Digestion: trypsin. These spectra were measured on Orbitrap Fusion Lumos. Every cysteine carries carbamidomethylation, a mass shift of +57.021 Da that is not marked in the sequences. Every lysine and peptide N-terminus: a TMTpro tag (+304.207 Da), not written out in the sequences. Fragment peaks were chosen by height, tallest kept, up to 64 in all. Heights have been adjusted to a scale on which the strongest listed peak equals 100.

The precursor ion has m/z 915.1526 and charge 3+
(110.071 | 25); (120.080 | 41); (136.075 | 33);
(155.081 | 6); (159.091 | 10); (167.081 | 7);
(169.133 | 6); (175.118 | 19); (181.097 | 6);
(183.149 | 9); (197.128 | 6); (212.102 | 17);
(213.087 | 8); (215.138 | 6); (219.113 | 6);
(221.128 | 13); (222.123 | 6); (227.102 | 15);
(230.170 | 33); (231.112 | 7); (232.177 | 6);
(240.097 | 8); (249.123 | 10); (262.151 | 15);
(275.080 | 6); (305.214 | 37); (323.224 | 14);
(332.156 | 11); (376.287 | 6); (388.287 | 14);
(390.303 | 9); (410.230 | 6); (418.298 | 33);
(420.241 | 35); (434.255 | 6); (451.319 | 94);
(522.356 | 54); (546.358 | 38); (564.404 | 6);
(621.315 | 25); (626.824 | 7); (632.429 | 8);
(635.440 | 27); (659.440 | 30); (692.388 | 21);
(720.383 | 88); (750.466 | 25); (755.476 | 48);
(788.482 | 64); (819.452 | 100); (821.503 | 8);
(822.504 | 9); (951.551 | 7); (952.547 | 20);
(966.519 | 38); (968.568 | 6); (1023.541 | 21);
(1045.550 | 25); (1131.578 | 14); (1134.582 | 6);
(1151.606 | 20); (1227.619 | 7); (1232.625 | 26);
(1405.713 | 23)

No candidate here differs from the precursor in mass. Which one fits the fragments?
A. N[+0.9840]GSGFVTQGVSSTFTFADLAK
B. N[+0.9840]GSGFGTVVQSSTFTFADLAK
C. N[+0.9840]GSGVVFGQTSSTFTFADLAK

It is C, N[+0.9840]GSGVVFGQTSSTFTFADLAK. Matched b and y ions by option: 8 for A, 8 for B and 13 for C.

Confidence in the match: 0.99
Fragment ions: y1 451.319, y2 522.356, y3 635.440, y4 750.466, y5 821.503, y6 968.568, b1 420.241, b4 621.315, b5 720.383, b6 819.452, b7 966.519, b8 1023.541, b9 1151.606, y6-NH3 951.551, b9-NH3 1134.582, a5 692.388, internal-FA 219.113, internal-TF-CO 221.128, internal-TF-H2O 231.112, internal-TF 249.123, immonium F 120.080, tag ion 305.214